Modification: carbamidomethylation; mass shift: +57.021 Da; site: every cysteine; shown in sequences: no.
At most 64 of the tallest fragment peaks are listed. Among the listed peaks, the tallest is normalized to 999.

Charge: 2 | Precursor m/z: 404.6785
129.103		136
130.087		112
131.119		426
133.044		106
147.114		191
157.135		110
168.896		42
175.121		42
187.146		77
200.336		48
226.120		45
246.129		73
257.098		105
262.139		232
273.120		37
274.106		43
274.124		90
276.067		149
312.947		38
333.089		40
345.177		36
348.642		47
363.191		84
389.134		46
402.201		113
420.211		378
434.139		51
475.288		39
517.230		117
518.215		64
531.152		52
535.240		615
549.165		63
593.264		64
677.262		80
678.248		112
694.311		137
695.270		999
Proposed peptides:
1. LCDGTDK (0.99)
PTMs: only the fixed ones | Chemical formula: C31H53N9O14S | Calculated mass: 807.3433 Da | Precursor error: -1.0 ppm | Explained intensity: 74% | Bonds covered: 6 of 6 | Organism: Trichoplusia ni | Neutral mass: 807.342 Da | Order not shown by the fragments: none
Annotation: 129.10 y1-H2O, 130.09 y1-NH3, 133.04 imm(C(cam)), 147.11 y1, 246.13 a2, 262.14 y2, 274.11 int. DGT, 274.12 b2, 276.07 int. CD, 333.09 int. CDG, 345.18 y3-H2O, 363.19 y3, 389.13 int. DGTD, 402.20 y4-H2O, 420.21 y4, 434.14 int. CDGT, 517.23 y5-H2O, 518.22 y5-NH3, 535.24 y5, 677.26 y6-H2O, 678.25 y6-NH3, 695.27 y6

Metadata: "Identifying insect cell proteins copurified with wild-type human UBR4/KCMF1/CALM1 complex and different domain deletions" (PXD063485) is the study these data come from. organism=Trichoplusia ni. Sample details: strain: High Five cells; material: purified recombinant human UBR4/KCMF1/CALM1 complex with copurified insect proteins; extract: HisTrap affinity and size-exclusion purification. For digestion, trypsin was used. Fragmentation: HCD; instrument: Orbitrap Exploris 480.